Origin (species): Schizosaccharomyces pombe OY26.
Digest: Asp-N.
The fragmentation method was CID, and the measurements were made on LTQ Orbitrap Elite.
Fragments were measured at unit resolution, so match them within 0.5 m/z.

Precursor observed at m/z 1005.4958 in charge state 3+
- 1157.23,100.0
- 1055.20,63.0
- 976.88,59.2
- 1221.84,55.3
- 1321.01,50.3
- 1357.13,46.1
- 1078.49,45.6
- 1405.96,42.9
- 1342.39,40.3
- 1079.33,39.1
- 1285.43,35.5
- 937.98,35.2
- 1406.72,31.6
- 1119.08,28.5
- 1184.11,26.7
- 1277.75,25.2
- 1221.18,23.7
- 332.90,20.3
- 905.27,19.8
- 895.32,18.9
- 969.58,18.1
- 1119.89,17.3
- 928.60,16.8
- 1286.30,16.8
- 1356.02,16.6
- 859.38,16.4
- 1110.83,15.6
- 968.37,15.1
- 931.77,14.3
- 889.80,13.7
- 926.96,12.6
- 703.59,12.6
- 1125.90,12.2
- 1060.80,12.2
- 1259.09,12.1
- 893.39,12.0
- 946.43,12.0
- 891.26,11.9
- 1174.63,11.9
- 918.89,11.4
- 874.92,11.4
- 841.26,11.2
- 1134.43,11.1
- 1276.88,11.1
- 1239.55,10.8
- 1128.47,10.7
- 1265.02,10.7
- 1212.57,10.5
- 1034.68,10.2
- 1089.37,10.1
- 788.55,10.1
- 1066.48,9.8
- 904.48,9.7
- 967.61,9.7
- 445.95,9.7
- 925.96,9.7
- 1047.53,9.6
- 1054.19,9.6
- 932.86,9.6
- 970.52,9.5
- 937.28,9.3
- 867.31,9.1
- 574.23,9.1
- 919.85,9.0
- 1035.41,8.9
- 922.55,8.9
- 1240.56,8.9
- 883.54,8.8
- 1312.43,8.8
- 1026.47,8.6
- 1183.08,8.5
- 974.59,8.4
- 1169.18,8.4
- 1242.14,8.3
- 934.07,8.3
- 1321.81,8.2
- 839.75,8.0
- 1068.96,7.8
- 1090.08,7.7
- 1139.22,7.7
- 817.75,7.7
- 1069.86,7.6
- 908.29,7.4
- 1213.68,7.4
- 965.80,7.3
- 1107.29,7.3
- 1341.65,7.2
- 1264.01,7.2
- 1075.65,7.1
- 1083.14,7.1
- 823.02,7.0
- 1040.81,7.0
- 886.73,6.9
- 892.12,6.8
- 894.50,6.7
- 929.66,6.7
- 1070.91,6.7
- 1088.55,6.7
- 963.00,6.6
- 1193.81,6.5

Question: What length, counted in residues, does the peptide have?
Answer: 28 amino acid residues.

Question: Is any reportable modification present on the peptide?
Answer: Yes. Reportable: carbamidomethylation on C3 and carbamidomethylation on C13.

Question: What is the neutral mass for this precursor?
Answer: Take the m/z, subtract 1.00728, multiply what remains by 3, and you get 3013.466 Da.

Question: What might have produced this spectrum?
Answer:
1. DGC(+57.02)LQEGVSSEAC(+57.02)SLAGHLKLSNLIAVW, 99%

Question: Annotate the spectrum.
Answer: 332.90 [b3+]; 574.23 [b5+]; 788.55 [b15-H2O++]; 841.26 [b8-H2O+]; 859.38 [b8+]; 926.96 [y17++]; 946.43 [b9+]; 1035.41 [y19++]; 1078.49 [y20++]; 1107.29 [b21++]; 1128.47 [y21++]; 1221.18 [y23++]; 1264.01 [b24++]; 1285.43 [y24++]; 1321.01 [b25++]; 1341.65 [y25++]; 1356.02 [b26++]; 1405.96 [b27++]

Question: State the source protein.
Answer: Probable transketolase (SPBC2G5.05, Q9URM2), residues 162 to 189.

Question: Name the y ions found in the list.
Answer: y17, y19, y20, y21, y23, y24 and y25.